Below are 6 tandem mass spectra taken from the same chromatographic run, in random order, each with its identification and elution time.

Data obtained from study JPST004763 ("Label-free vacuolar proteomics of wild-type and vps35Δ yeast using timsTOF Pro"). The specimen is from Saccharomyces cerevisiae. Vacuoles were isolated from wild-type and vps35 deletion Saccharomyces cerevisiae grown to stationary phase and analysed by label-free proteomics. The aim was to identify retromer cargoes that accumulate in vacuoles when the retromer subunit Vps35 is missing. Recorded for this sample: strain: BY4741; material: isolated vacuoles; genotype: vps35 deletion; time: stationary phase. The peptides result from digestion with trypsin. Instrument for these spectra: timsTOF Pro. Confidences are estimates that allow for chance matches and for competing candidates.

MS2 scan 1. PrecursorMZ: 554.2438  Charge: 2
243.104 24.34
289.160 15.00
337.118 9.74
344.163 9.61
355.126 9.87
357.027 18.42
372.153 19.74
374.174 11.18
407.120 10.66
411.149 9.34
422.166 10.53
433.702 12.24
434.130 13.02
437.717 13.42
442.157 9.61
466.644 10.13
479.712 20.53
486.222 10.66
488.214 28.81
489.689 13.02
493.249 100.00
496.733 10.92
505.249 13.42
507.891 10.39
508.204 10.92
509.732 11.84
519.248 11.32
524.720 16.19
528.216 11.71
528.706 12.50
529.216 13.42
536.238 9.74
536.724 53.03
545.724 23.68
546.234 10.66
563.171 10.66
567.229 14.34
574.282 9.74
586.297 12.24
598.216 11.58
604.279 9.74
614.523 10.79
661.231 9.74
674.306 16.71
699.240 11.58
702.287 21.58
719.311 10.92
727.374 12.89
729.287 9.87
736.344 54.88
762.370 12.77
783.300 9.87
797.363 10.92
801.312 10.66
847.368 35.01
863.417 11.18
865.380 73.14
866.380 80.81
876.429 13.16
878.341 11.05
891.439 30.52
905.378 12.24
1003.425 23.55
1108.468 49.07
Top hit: NQENEGFNR
ID confidence: very high, 99%
Fragment assignments:
493.249,y4
866.380,y7 isotope
865.380,y7
736.344,y6
847.368,y7-H2O
488.214,y8-H2O++
243.104,b2
545.724,precursor-NH3++
372.153,b3
289.160,y2
598.216,b5-NH3
719.311,y6-NH3
801.312,b7-H2O
355.126,b3-NH3
604.279,y5-H2O
Elution time: 7.1 minutes

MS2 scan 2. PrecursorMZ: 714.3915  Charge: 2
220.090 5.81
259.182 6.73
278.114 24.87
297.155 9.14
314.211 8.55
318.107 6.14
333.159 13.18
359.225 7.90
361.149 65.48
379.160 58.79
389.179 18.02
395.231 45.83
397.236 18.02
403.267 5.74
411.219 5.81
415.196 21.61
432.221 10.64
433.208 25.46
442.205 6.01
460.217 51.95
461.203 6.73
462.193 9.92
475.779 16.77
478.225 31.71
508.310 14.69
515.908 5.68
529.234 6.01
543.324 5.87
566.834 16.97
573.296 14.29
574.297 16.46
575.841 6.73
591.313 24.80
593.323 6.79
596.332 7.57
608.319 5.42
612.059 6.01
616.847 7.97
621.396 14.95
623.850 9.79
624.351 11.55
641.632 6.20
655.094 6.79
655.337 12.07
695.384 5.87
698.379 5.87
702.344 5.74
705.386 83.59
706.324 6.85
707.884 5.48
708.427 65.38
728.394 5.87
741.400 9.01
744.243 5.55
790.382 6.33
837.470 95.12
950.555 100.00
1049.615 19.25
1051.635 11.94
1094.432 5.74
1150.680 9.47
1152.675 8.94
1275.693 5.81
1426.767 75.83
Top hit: YNTVIESLITFK
ID confidence: very high, 99%
Fragment assignments:
950.555,y8
837.470,y7
705.386,precursor-H2O++
361.149,b3-H2O
708.427,y6
379.160,b3
460.217,b4-H2O
395.231,y3
478.225,b4
278.114,b2
591.313,b5
1049.615,y9
566.834,y10-H2O++
475.779,y8++
574.297,b5-NH3
621.396,y5
508.310,y4
573.296,b5-H2O
624.351,y11-NH3++
623.850,y11-H2O++
1150.680,y10
461.203,b4-NH3
575.841,y10++
702.344,b6-H2O
Elution time: 24.1 minutes

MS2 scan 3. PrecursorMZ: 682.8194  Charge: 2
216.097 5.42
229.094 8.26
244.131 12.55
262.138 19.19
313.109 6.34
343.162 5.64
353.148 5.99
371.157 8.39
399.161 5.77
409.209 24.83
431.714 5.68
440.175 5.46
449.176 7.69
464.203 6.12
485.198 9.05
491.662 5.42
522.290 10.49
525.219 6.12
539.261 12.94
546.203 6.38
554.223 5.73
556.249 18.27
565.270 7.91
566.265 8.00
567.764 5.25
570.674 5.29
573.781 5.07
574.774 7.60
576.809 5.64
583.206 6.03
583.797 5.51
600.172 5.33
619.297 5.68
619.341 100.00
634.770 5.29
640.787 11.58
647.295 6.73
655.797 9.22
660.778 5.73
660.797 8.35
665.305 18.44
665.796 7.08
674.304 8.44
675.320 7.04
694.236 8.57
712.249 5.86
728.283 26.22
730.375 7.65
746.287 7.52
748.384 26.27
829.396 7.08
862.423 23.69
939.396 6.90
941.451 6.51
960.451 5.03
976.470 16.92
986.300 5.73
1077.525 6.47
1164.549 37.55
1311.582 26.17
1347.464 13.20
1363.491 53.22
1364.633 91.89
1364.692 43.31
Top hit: EASTNNEPLFDK
ID confidence: very high, 99%
Fragment assignments:
619.341,y5
1364.633,precursor
1164.549,y10
748.384,y6
728.283,b7-H2O
409.209,y3
862.423,y7
262.138,y2
976.470,y8
539.261,y9++
244.131,y2-H2O
522.290,y4
485.198,b5-H2O
674.304,precursor-NH3++
371.157,b4-H2O
229.094,int(NN)
730.375,y6-H2O
746.287,b7
939.396,b9-NH3
1077.525,y9
431.714,y7++
216.097,int(TN)
573.781,y10-H2O++
Elution time: 12.6 minutes

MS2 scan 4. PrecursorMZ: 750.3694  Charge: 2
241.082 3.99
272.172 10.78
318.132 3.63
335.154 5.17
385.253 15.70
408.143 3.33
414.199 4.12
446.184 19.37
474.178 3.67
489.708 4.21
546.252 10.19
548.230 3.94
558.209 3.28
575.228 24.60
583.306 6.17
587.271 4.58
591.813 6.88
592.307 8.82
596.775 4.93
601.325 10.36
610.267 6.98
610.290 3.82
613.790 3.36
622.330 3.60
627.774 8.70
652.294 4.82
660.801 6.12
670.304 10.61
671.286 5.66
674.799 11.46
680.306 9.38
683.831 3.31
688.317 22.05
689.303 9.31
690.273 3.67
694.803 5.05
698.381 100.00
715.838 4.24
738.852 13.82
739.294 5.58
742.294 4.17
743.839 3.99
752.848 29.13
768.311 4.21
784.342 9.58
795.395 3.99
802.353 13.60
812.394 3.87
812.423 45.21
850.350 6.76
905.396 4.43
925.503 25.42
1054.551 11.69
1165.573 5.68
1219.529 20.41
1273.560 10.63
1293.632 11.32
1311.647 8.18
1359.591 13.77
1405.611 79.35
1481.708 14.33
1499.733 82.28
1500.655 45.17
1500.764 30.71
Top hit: TSEQELNPTDLPR
ID confidence: very high, 99%
Fragment assignments:
698.381,y6
1499.733,precursor
812.423,y7
925.503,y8
575.228,b5
688.317,b6
446.184,b4
385.253,y3
802.353,b7
1054.551,y9
1293.632,y11-H2O
272.172,y2
670.304,b6-H2O
601.325,y5
784.342,b7-H2O
1311.647,y11
591.813,y10++
583.306,y10-NH3++
1165.573,y10-NH3
671.286,b6-NH3
795.395,y7-NH3
474.178,int(SEQE)
318.132,b3
558.209,b5-NH3
Elution time: 14.0 minutes

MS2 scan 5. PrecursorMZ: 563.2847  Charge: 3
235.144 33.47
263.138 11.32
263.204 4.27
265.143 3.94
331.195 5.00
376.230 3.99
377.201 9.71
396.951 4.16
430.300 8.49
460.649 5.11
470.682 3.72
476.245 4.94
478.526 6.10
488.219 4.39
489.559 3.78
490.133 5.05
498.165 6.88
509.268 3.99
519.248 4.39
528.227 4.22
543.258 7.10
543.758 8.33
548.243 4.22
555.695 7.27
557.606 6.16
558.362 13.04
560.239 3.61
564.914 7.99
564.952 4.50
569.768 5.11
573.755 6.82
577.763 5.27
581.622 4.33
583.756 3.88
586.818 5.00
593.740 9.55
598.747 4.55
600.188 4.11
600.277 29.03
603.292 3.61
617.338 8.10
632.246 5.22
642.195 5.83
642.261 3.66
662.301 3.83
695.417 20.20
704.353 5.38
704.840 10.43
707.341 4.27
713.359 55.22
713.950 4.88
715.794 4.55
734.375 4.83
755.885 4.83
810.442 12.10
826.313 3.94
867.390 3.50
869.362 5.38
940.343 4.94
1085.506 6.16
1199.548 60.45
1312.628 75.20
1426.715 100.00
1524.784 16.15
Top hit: YVLLNC[Carbamidomethyl]DDHQGLLK
ID confidence: very high, 99%
Fragment assignments:
1312.628,y11
1199.548,y10
713.359,y12++
235.144,a2
600.277,y10++
695.417,y6
1524.784,y13
558.362,y5
810.442,y7
263.138,b2
704.840,y12-NH3++
430.300,y4
543.758,y9++ isotope
543.258,y9++
557.606,precursor-NH3+++
1085.506,y9
704.353,y12-H2O++
Elution time: 16.3 minutes

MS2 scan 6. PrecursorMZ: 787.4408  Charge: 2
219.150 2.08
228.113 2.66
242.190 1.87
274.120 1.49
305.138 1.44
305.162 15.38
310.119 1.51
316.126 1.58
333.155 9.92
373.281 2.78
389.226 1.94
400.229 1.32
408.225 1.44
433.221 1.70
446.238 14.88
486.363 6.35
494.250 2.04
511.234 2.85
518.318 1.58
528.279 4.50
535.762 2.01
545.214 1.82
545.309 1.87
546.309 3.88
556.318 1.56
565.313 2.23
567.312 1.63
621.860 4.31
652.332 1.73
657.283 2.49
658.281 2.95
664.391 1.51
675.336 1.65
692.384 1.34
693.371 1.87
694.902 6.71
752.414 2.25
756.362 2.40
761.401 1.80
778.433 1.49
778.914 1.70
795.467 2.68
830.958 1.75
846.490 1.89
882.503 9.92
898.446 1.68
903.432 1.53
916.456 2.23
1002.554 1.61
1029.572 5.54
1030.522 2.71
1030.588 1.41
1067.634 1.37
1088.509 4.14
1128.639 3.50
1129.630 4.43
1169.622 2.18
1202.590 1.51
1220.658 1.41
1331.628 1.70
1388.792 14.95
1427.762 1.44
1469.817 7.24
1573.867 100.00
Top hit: NAFIVFSHGDLIIK
ID confidence: very high, 99%
Fragment assignments:
1573.867,precursor
305.162,a3
1388.792,y12
446.238,b4
333.155,b3
882.503,y8
694.902,y12++
486.363,y4
1029.572,y9
528.279,b5-NH3
1088.509,b10
1128.639,y10
373.281,y3
795.467,y7
916.456,b8
535.762,b10-H2O++
545.309,b5
761.401,b7-H2O
778.914,precursor-NH3++
898.446,b8-H2O
316.126,b3-NH3
556.318,y10-NH3++
778.433,precursor-H2O++
1427.762,b13
692.384,b6
Elution time: 21.5 minutes